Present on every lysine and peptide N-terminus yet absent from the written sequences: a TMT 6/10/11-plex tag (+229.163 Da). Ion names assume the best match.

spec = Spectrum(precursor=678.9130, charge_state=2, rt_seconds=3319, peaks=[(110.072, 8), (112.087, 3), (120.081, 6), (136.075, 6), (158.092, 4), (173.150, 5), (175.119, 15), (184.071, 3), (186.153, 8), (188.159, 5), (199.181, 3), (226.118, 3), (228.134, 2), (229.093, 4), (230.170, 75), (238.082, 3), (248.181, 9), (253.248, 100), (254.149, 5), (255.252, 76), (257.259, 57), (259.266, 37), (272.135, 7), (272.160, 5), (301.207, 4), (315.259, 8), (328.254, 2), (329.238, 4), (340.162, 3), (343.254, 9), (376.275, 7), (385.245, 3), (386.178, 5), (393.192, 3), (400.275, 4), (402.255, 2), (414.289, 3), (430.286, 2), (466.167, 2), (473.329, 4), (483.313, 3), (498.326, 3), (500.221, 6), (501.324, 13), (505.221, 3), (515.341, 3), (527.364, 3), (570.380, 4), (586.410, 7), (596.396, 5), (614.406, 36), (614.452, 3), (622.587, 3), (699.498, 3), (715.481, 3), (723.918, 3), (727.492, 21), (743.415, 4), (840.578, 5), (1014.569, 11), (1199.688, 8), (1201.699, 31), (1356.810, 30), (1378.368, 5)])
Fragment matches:
- intact tag, 230.170
- b4, 614.406
- prec, 1356.810
- b5, 727.492
- y1, 175.119
- b3, 501.324
- y9, 1014.569
- b1, 343.254
- a1, 315.259
- y2-NH3, 272.135
- a4, 586.410
- y4-NH3, 500.221
- y3-NH3, 386.178
- b4-H2O, 596.396
- int. GTL, 272.160
- int. GTL-H2O, 254.149
- b6, 840.578
- b2, 400.275
- a3, 473.329
- y1-NH3, 158.092
- y6, 743.415
- imm R-NH3, 112.087
- a5, 699.498
- b3-H2O, 483.313
- int. GTLL, 385.245
Interpretation: LGTLLINNNR
How sure: confident
Monoisotopic mass: 1355.8088 Da
Explained intensity: 40%
Backbone bonds with an ion: 7 of 9
From protein: U2A'/phosphoprotein 32 family A C-terminal domain-containing protein (KIW84_011342, A0A9D5BEG5)
Location: 104-113
Organism: Pisum sativum
Measured neutral mass: 1355.811 Da

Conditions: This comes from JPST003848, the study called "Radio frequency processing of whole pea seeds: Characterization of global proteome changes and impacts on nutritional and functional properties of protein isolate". Sample origin: Lathyrus oleraceus subsp. oleraceus. The sample: material: seed protein isolate. The proteins underwent trypsin digestion. MS used: Q Exactive.